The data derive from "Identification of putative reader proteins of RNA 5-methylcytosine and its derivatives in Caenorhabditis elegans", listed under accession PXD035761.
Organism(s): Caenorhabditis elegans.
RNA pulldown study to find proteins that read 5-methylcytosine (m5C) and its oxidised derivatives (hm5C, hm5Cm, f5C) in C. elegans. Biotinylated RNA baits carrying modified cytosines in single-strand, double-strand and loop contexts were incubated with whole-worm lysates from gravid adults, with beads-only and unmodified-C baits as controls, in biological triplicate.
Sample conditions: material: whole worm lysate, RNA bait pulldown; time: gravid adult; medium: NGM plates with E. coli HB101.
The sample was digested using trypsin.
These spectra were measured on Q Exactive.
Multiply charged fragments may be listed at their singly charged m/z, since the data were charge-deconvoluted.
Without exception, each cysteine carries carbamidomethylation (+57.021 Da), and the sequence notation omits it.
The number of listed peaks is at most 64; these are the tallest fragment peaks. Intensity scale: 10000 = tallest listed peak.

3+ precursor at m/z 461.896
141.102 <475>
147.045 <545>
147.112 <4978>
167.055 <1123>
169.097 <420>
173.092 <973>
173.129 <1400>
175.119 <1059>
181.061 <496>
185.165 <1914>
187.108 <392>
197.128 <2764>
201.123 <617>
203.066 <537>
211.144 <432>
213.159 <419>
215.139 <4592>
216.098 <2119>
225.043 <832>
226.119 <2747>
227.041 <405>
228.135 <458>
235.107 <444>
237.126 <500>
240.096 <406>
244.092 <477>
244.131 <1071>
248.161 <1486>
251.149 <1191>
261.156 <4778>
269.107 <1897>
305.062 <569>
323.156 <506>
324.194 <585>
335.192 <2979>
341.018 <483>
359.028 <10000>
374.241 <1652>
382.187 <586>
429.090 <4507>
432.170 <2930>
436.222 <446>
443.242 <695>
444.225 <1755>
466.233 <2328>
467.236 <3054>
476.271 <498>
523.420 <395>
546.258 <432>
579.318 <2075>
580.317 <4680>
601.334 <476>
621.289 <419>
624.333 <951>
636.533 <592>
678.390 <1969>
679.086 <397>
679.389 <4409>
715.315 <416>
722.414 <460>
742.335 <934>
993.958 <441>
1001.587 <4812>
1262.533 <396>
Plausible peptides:
1. YMHLTNYSINK, 99%
Formula: C62H94N16O18S | Intensity explained: 17% | Bonds covered: 5 of 10 | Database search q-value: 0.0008 | Protein match: Tubulin polyglutamylase ttll-4 (ttll-4, Q09647) | Measured neutral mass: 1382.666 Da
Fragment ions:
m/z 147.11: y(1)
m/z 261.16: y(2)
m/z 374.24: y(3)
m/z 624.33: y(5)
m/z 432.17: b(3)
m/z 244.13: y(2)-NH3
m/z 742.34: b(6)-H2O